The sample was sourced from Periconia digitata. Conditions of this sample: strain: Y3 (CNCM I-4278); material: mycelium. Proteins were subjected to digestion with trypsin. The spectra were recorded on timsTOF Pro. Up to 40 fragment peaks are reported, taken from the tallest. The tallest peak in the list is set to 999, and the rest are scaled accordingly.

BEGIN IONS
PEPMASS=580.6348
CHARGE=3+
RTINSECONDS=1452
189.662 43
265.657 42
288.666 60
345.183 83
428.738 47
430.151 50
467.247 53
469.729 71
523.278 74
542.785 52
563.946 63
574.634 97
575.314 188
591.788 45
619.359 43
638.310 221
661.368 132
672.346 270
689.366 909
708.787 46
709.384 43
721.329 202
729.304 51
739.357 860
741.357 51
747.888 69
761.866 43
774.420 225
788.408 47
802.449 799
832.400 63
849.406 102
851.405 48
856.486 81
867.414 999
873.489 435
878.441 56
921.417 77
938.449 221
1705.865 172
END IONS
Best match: QVHPINLAQTDFASAK 90%
PTMs: none; Chemical formula: C77H122N22O24; Calculated monoisotopic mass: 1738.9002 Da; Bond coverage: 6 of 15; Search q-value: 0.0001; Protein's organism: Periconia digitata; Residues the ladder does not order: Q1-N6, F12-K16
Explained peaks: 345.183 = b6²⁺ | 428.738 = b8-NH3²⁺ | 469.729 = y9²⁺ | 523.278 = y5 | 574.634 = precursor-H2O³⁺ | 638.310 = y6 | 661.368 = a6 | 672.346 = b6-NH3 | 689.366 = b6 | 739.357 = y7 | 747.888 = y14-H2O²⁺ | 802.449 = b7 | 849.406 = y8-H2O | 867.414 = y8 | 873.489 = b8 | 921.417 = y9-NH3 | 938.449 = y9